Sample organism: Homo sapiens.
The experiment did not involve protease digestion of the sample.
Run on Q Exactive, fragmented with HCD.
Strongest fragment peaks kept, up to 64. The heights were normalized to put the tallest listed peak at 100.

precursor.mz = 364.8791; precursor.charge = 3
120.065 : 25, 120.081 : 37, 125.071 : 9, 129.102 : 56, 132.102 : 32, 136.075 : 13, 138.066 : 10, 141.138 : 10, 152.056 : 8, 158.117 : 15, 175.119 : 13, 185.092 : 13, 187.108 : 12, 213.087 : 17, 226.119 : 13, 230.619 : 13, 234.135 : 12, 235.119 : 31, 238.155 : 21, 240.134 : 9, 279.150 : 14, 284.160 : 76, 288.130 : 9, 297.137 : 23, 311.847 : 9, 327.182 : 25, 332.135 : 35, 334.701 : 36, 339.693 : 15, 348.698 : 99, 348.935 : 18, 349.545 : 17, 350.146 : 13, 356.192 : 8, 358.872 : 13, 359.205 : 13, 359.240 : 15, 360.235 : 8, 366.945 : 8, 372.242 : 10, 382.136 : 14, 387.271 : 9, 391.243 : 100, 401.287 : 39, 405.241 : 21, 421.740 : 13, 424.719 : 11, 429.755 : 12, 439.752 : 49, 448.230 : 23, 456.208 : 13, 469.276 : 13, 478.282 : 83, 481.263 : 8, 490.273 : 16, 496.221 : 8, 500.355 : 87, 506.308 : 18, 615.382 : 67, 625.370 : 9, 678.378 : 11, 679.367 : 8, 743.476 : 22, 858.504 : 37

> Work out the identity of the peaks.
132.102 → y1 +L
401.287 → y3 +RL
500.355 → y4 +V
615.382 → y5 +D
743.476 → y6 +K
372.242 → y6^2
858.504 → y7 +D
429.755 → y7^2
478.282 → y8^2 +P
235.119 → b2 +HP
350.146 → b3 +D
297.137 → b5^2 +KD
424.719 → b7^2 +VR
481.263 → b8^2 +L
469.276 → y8-H2O^2
332.135 → b3-H2O
230.619 → b4-H2O^2
288.130 → b5-H2O^2
358.872 → p-H2O^3
456.208 → int PDKD
359.205 → p-H2O^3 13C

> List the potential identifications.
HPDKDVRLL
Match probability: 90%
Alternative assignments: none close

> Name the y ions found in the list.
y1, y3, y4, y5, y6, y7 and y8.